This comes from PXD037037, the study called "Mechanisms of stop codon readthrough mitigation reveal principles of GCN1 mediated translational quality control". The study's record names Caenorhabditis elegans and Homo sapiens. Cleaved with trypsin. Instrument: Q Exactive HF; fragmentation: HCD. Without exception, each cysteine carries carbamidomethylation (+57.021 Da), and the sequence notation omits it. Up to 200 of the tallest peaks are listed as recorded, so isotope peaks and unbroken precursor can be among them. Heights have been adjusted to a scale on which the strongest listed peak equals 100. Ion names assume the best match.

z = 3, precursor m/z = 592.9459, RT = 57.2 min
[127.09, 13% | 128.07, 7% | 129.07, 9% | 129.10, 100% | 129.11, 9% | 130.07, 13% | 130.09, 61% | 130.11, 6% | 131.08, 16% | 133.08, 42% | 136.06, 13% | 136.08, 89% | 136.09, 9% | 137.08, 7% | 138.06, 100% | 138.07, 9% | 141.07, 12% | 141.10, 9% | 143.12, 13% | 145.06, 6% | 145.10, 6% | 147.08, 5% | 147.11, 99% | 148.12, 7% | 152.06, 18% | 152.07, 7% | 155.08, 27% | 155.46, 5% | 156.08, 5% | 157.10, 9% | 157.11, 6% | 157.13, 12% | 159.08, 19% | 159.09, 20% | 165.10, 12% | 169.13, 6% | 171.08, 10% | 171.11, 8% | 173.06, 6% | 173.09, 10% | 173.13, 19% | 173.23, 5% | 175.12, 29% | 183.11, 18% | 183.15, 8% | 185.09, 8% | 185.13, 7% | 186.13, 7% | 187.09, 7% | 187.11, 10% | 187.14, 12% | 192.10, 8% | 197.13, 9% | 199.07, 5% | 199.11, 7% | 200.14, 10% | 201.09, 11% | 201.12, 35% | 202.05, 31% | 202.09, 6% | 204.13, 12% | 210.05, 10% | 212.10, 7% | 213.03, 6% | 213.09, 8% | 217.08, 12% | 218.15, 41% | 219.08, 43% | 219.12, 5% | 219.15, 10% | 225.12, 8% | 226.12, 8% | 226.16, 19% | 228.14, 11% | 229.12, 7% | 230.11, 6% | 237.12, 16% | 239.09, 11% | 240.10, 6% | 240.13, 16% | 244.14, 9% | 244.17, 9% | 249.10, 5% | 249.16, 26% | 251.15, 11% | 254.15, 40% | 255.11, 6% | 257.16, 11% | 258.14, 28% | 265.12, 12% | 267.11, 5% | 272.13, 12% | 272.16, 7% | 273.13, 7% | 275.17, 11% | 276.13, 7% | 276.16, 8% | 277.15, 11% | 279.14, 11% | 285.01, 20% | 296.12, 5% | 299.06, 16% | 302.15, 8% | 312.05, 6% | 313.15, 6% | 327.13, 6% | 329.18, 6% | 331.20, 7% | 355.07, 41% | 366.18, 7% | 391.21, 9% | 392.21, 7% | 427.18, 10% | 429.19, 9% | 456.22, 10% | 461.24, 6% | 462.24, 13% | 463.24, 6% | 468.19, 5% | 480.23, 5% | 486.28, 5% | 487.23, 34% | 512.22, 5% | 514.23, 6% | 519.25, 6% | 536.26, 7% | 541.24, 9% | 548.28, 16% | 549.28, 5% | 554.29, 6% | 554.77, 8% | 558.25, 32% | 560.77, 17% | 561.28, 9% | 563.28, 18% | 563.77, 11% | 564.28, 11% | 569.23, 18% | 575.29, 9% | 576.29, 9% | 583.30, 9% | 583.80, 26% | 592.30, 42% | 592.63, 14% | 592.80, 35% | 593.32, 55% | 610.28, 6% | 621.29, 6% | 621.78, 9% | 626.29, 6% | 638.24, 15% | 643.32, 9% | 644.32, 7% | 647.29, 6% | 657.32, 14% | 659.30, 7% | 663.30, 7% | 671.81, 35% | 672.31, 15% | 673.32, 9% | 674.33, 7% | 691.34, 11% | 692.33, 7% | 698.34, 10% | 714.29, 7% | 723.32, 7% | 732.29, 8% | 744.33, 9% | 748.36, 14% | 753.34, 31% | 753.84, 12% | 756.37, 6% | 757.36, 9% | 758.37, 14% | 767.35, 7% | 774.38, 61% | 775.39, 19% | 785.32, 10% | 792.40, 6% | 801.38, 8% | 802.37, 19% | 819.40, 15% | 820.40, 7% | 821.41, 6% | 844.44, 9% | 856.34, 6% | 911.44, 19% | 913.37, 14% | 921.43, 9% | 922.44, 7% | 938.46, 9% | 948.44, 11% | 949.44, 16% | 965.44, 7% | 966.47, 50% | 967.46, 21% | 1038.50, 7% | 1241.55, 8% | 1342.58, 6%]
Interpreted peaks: {"147.11": "y1", "275.17": "y2", "548.28": "y4", "774.38": "y6", "911.44": "y7", "456.22": "y7(2+)", "563.77": "y9(2+)", "1241.55": "y10", "621.29": "y10(2+)", "671.81": "y11(2+)", "753.34": "y12(2+)", "159.08": "b2", "272.16": "b3", "129.10": "y1-H2O", "130.09": "y1-NH3", "257.16": "y2-H2O", "258.14": "y2-NH3", "756.37": "y6-H2O", "757.36": "y6-NH3", "554.77": "y9-H2O(2+)", "663.30": "y11-NH3(2+)", "744.33": "y12-H2O(2+)", "141.07": "b2-H2O", "254.15": "b3-H2O", "131.08": "a2", "244.17": "a3", "468.19": "internal DSQH", "136.08": "Imm-Y", "159.09": "Imm-W", "137.08": "Imm-Y isotope", "148.12": "y1 isotope", "564.28": "y9(2+) isotope", "672.31": "y11(2+) isotope", "753.84": "y12(2+) isotope", "775.39": "y6 isotope"}
Suggested sequence: GTIYTDSQHPESWQK (near certain)
Modifications: none | Formula: C78H113N21O27 | Calculated monoisotopic mass: 1775.8115 Da | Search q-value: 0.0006 | Source protein: Kettin homolog (ketn-1, V6CLP5) | Measured neutral mass: 1775.816 Da | Residues whose order the peaks leave open: G1-T2, S7-Q8, P10-E11, S12-W13